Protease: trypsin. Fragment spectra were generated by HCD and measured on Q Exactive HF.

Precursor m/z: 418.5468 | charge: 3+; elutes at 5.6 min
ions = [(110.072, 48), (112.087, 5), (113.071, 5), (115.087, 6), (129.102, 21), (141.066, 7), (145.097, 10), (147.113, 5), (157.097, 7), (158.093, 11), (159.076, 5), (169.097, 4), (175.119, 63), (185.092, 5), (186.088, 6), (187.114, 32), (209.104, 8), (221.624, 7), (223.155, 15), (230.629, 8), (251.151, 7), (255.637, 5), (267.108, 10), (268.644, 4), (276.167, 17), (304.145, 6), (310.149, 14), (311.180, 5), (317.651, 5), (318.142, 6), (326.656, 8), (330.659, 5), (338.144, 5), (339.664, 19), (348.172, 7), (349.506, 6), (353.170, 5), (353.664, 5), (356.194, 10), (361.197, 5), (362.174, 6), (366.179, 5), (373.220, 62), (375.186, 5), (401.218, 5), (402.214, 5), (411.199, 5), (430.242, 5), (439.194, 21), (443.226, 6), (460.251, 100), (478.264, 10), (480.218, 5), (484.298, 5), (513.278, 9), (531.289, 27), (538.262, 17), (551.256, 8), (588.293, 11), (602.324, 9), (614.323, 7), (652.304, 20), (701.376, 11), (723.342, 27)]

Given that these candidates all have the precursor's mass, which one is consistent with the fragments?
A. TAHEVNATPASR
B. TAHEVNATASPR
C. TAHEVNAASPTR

TAHEVNAASPTR (C).

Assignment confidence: firm
Ions assigned:
460.251 y4
175.119 y1
373.220 y3
110.072 immonium H
187.114 y3++
531.289 y5
723.342 b7
439.194 b4
652.304 b6
276.167 y2
538.262 b5
310.149 b3
158.093 y1-NH3
267.108 internal HE
145.097 a2
356.194 y3-NH3
513.278 y5-H2O
602.324 y6
230.629 y4++
209.104 internal AH
326.656 b6++
221.624 y4-H2O++
157.097 internal SP-CO
141.066 internal AS-H2O
318.142 b6-NH3++
186.088 internal NA
443.226 y4-NH3
362.174 b7++
480.218 internal HEVN
112.087 immonium R-NH3
353.170 b7-H2O++
159.076 internal AS
411.199 a4
366.179 internal HEV
353.664 b7-NH3++
338.144 internal AHE
185.092 internal SP
317.651 b6-H2O++